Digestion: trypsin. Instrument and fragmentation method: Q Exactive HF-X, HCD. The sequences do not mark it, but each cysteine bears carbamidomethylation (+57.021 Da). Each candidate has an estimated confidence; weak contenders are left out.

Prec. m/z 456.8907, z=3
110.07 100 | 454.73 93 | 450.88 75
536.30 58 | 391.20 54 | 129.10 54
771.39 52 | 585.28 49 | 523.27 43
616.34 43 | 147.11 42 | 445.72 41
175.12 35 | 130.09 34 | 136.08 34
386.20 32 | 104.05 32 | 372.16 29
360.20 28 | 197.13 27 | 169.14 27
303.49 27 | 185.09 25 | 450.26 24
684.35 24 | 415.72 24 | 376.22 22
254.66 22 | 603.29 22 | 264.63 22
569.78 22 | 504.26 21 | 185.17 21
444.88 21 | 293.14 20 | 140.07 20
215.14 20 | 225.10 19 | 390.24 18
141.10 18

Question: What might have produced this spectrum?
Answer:
- ETMVHSVGHSER (prob. 0.99)

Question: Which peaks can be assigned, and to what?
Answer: {"y1": 175.12, "y3": 391.20, "y4 2+": 264.63, "y5": 585.28, "y5 2+": 293.14, "y6": 684.35, "y7": 771.39, "y7 2+": 386.20, "y8 2+": 454.73, "y9 2+": 504.26, "y10 2+": 569.78, "y8-H2O 2+": 445.72, "prec-H2O 3+": 450.88, "internal-HS": 225.10, "imm M": 104.05, "imm H": 110.07}

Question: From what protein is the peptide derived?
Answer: Valine--tRNA ligase (valS, A0AAW9KDL0, Carnobacterium maltaromaticum), residues 339 to 350.

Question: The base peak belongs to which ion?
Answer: m/z 110.07 is assigned as imm H, that is, the immonium ion of histidine.

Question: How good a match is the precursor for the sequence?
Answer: Calculation gives m/z 456.8823, hence an error of +18.3 ppm.

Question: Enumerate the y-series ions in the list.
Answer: y1, y3, y4, y5, y6, y7, y8, y9 and y10.